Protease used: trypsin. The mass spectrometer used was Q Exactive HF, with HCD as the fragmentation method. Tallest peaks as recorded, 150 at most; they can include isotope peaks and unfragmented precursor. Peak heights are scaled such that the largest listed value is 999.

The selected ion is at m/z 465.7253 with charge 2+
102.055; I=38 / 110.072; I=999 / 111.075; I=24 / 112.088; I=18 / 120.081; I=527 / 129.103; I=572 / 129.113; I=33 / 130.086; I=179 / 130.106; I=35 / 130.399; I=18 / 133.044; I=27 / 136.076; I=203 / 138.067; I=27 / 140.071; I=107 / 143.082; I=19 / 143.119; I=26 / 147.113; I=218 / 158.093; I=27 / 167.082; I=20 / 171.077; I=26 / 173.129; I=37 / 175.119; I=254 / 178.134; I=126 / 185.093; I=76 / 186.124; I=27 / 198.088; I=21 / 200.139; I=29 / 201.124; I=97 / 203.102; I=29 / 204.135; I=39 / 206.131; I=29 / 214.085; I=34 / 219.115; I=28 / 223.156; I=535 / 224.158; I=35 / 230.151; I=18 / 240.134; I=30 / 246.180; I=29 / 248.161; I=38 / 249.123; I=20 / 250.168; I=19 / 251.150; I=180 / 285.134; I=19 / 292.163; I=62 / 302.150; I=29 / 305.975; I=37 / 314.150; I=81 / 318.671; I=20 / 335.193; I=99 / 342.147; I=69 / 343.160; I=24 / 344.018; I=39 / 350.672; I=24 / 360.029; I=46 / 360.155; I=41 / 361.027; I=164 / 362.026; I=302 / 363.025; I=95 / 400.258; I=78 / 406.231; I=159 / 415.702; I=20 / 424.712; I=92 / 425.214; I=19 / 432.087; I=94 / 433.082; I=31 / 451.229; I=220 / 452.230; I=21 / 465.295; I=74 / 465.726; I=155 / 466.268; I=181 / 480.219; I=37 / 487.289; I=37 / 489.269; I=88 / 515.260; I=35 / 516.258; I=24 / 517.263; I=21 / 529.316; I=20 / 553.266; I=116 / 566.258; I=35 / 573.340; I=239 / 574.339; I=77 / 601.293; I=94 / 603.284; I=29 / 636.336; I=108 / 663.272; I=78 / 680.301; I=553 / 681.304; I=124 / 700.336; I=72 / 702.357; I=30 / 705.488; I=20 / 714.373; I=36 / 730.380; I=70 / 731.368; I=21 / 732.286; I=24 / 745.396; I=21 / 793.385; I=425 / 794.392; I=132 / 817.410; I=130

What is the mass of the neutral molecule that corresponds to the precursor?
929.436 Da, obtained as 2 × (m/z − 1.00728).

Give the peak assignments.
102.055 [immonium E], 110.072 [immonium H], 111.075 [immonium H M+1], 112.088 [immonium R-NH3], 120.081 [immonium F], 129.113 [immonium R], 158.093 [y1-NH3], 175.119 [y1], 223.156 [a2], 224.158 [a2 M+1], 251.150 [b2], 314.150 [b5++], 343.160 [int. IND], 451.229 [y3], 452.230 [y3 M+1], 465.726 [prec++], 480.219 [b4], 566.258 [y4], 663.272 [y5-NH3], 680.301 [y5], 681.304 [y5 M+1], 793.385 [y6], 794.392 [y6 M+1]

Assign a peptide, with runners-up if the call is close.
#1 HINDFER: confident